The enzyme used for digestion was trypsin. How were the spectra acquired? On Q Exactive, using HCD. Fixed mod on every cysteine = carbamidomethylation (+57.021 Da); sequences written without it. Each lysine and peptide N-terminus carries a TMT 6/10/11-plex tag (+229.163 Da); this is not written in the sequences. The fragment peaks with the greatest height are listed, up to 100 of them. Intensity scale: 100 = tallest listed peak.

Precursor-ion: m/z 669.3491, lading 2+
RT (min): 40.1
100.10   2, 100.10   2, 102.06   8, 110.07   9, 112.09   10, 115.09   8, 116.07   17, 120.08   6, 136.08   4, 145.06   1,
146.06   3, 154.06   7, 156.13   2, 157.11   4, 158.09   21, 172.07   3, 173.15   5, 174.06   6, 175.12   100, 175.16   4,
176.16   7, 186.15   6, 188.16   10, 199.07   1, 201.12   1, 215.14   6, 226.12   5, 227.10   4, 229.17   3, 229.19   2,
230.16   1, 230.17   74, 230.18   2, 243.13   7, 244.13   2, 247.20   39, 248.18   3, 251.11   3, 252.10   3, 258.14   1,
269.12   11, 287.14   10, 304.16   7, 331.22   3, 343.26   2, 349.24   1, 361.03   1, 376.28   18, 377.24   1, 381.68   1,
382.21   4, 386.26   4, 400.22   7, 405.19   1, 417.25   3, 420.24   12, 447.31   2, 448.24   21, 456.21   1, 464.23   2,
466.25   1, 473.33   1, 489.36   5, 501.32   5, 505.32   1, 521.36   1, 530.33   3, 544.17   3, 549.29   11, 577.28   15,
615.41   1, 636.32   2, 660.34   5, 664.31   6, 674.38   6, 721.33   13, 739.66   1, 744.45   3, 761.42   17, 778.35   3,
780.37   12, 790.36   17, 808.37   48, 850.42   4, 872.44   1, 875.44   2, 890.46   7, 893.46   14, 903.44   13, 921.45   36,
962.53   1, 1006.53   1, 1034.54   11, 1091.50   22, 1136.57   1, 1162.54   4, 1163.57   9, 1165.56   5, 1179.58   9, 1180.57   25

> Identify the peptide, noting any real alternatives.
W(+31.99)ESGSLLER
Confidence in the match: fairly confident, 90%
Runners-up: none

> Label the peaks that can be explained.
{"immonium E": 102.06, "immonium R-17": 112.09, "int SG": 145.06, "y(1)-18": 157.11, "y(1)-17": 158.09, "y(1)": 175.12, "int SL": 201.12, "int LE-28": 215.14, "cleaved tag": 230.17, "int LE": 243.13, "int GSL": 258.14, "y(2)-17": 287.14, "y(2)": 304.16, "y(3)-17": 400.22, "y(3)": 417.25, "a(1)": 420.24, "b(1)": 448.24, "y(4)": 530.33, "a(2)": 549.29, "b(2)": 577.28, "a(3)": 636.32, "precursor-18^2+": 660.34, "b(3)": 664.31, "y(6)": 674.38, "b(4)": 721.33, "y(7)": 761.42, "a(5)": 780.37, "b(5)-18": 790.36, "b(5)": 808.37, "y(8)": 890.46, "a(6)": 893.46, "b(6)-18": 903.44, "b(6)": 921.45, "b(7)": 1034.54}

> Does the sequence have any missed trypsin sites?
No missed sites.